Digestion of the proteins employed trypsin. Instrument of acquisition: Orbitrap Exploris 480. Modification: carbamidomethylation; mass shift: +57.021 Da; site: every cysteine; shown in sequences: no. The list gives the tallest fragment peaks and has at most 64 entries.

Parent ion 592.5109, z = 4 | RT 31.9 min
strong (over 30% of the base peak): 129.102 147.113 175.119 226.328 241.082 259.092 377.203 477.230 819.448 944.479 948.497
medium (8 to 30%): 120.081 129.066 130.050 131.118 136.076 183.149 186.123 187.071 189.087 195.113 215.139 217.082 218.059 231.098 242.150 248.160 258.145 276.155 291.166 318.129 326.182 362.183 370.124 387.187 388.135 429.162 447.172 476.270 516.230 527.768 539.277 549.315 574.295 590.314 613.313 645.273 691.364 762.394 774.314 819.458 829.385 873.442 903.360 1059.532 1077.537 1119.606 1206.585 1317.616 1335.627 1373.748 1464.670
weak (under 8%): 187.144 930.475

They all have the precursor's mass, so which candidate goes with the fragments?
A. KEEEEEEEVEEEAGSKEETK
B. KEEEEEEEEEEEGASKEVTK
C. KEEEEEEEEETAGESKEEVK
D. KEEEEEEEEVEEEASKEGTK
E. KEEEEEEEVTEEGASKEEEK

Answer B: KEEEEEEEEEEEGASKEVTK. b and y ions matched in the spectrum: 11 for A, 16 for B, 12 for C, 11 for D and 10 for E.

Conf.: 0.99
Fragment ions: 129.102 [y1-H2O]; 147.113 [y1]; 248.160 [y2]; 258.145 [b2]; 370.124 [internal EEE-H2O]; 387.187 [b3]; 388.135 [internal EEE]; 476.270 [y4]; 516.230 [b4]; 539.277 [y10++]; 645.273 [b5]; 774.314 [b6]; 819.458 [y8]; 903.360 [b7]; 948.497 [y9]; 1059.532 [y10-H2O]; 1077.537 [y10]; 1206.585 [y11]; 1317.616 [y12-H2O]; 1335.627 [y12]; 1464.670 [y13]